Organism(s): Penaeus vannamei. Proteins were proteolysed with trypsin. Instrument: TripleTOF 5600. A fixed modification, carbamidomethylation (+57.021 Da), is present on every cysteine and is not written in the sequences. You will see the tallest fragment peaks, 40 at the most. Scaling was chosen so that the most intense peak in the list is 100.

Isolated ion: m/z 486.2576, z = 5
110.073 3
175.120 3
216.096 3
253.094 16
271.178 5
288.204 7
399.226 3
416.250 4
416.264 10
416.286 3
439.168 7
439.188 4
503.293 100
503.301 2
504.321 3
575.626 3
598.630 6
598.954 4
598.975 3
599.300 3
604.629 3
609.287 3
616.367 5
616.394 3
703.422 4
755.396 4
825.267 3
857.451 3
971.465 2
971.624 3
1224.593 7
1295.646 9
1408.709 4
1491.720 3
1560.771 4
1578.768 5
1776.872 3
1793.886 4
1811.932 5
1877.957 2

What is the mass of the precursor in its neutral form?
Result 2426.252 Da; calc: (m/z − 1.00728) × 5.

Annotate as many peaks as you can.
mz,ion
175.120,y1
288.204,y2
416.264,y3
503.293,y4
616.367,y5
703.422,y6
253.094,b2
439.168,b3
609.287,b5
1224.593,b10
1295.646,b11
1408.709,b12
755.396,b13^2+
575.626,b15^3+
604.629,b16^3+
271.178,y2-NH3
1491.720,b13-H2O
1578.768,b14-H2O
1793.886,b16-H2O
399.226,int LGLD
110.073,imm(H)

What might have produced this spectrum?
1. DHWLGLDHIHALTSQSLSQIR: 99%

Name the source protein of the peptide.
FreD (C7M84_019614, A0A423SEB7), residues 144 to 164.